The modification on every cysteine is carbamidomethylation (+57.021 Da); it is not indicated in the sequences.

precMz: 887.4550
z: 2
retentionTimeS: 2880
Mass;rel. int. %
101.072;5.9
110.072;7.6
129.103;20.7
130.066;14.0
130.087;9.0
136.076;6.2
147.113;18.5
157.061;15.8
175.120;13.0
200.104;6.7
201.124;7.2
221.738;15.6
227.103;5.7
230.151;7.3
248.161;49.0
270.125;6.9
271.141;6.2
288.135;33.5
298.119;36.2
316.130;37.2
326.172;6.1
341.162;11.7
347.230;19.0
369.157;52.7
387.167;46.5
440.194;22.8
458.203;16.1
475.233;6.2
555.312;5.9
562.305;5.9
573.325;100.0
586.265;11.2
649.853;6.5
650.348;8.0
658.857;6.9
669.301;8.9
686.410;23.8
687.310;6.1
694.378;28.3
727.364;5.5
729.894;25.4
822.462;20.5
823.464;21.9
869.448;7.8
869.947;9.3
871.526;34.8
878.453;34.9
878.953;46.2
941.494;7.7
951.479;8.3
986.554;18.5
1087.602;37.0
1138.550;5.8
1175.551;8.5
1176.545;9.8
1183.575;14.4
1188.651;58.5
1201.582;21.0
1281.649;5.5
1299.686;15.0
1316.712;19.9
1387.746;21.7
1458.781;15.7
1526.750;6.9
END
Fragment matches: {"147.11": "y1 +K", "248.16": "y2 +T", "347.23": "y3 +V", "573.33": "y5 +PE", "686.41": "y6 +L", "871.53": "y8 +GK", "986.55": "y9 +D", "1087.60": "y10 +T", "1188.65": "y11 +T", "1316.71": "y12 +Q", "658.86": "y12^2", "1387.75": "y13 +A", "694.38": "y13^2", "1458.78": "y14 +A", "729.89": "y14^2", "316.13": "b2 +EW", "387.17": "b3 +A", "458.20": "b4 +A", "586.27": "b5 +Q", "687.31": "b6 +T", "1201.58": "b11", "1526.75": "b14 +PEV", "129.10": "y1-H2O", "130.09": "y1-NH3", "230.15": "y2-H2O", "555.31": "y5-H2O", "1299.69": "y12-NH3", "649.85": "y12-H2O^2", "650.35": "y12-NH3^2", "298.12": "b2-H2O", "369.16": "b3-H2O", "440.19": "b4-H2O", "669.30": "b6-H2O", "1183.58": "b11-H2O", "288.14": "a2", "878.45": "precursor-H2O^2", "200.10": "internal AQ", "201.12": "internal VT", "227.10": "internal PE", "271.14": "internal AAQ", "326.17": "internal PEV", "101.07": "immonium Q", "878.95": "precursor-H2O^2 13C"}
Candidate sequences:
1. EWAAQTTDGKLPEVTK [0.99]
Error: +0.5 ppm
Source protein: Serpin H1 (SERPINH1, P50454)
Residues whose order the peaks leave open: E1-W2, G9-K10, P12-E13

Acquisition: Sample source (organism): Homo sapiens. The sample: material: bladder tissue; method: LC-MS/MS, Q Exactive HF. Peptide fragmentation: HCD.